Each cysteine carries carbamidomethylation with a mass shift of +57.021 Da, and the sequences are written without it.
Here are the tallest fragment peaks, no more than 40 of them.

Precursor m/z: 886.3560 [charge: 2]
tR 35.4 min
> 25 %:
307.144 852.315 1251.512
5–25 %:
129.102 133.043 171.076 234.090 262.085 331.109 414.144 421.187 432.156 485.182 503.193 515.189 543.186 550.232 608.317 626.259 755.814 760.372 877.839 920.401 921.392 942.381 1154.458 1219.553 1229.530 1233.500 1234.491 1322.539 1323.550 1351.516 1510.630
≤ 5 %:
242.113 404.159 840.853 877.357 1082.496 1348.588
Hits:
1. CTSTAPPDCPIENCK, carrying a sodium ion in place of a proton (+21.982 Da) at an undetermined site, probability 90%
Species: Giardia intestinalis
Annotation:
y1-H2O 129.102
a1 133.043
a2 234.090
b2 262.085
y2 307.144
b3-H2O 331.109
y3-NH3 404.159
y3 421.187
b4-H2O 432.156
b5-H2O 503.193
y4 550.232
y10^2+ 626.259
y13^2+ 755.814
y6 760.372
b8 852.315
precursor-H2O^2+ 877.357
precursor-NH3^2+ 877.839
y7 920.401
y9 1154.458
y10-H2O 1233.500
y10-NH3 1234.491
y10 1251.512
y11 1322.539
y11 isotope 1323.550
b12 1351.516
y13 1510.630

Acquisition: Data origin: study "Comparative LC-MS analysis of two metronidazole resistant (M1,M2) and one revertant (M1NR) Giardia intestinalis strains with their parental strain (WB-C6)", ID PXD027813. The sample was obtained from Giardia lamblia ATCC 50803. The sample: material: trophozoite cells; medium: TYI-S-33; strain: WB-C6; genotype: parental, metronidazole sensitive. Peptides were generated by digestion with trypsin. Fragmentation was carried out by HCD, with Q Exactive Plus as the instrument.